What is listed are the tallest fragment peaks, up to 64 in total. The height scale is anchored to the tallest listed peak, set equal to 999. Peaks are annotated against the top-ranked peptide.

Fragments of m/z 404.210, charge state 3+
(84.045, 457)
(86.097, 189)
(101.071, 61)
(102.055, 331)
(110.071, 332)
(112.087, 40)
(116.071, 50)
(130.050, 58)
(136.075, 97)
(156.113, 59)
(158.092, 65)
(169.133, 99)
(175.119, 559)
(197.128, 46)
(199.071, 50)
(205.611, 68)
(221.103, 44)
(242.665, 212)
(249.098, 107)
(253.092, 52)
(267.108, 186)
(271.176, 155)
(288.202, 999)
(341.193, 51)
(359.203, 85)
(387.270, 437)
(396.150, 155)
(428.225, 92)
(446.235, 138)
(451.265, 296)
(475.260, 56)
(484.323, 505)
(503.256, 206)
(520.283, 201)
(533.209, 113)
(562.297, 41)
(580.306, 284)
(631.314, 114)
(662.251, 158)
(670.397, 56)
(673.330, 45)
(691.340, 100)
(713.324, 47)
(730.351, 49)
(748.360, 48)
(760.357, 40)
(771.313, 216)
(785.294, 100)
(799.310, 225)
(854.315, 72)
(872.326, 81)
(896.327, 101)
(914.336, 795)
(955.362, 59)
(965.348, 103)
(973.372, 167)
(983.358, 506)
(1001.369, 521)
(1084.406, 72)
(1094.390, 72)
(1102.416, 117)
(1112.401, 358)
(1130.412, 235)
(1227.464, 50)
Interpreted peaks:
* 175.119 = y1 +R
* 288.202 = y2 +I
* 451.265 = y3 +Y
* 580.306 = y4 +E
* 359.203 = b3 +RTT
* 446.235 = b4 +S
* 503.256 = b5 +G
* 631.314 = b6 +Q
* 760.357 = b7 +E
* 158.092 = y1-NH3
* 271.176 = y2-NH3
* 562.297 = y4-H2O
* 691.340 = y5-NH3
* 748.360 = y6-NH3
* 341.193 = b3-H2O
* 428.225 = b4-H2O
* 475.260 = a5
* 84.045 = imm. E-H2O
* 86.097 = imm. L/I
* 101.071 = imm. Q
* 102.055 = imm. E
* 112.087 = imm. R-NH3
* 136.075 = imm. Y
Best candidate: RTTSGQEYIR
Probability: 0.99
PTMs: none
Molecular formula: C50H83N17O18
Explained intensity: 39%
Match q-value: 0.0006
Source protein: Uncharacterized protein (NVIE_016740, A0A060HS03)
Species: Nitrososphaera viennensis
Precursor neutral mass: 1209.608 Da
Cleavage: one end was not made by the enzyme

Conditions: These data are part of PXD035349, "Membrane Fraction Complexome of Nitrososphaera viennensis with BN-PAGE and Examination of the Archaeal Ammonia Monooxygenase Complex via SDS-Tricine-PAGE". Sample: Nitrososphaera viennensis EN76. Conditions of this sample: strain: EN76; material: membrane fraction; medium: freshwater medium with ammonium chloride and pyruvate; setting: continuous bioreactor culture; extract: n-dodecyl-beta-D-maltoside solubilised membrane proteins, gel bands. Proteolytic enzyme: trypsin. Spectrometer: Q Exactive HF. These are deconvoluted peaks, so an ion of higher charge, the precursor included, can appear at its 1+ m/z.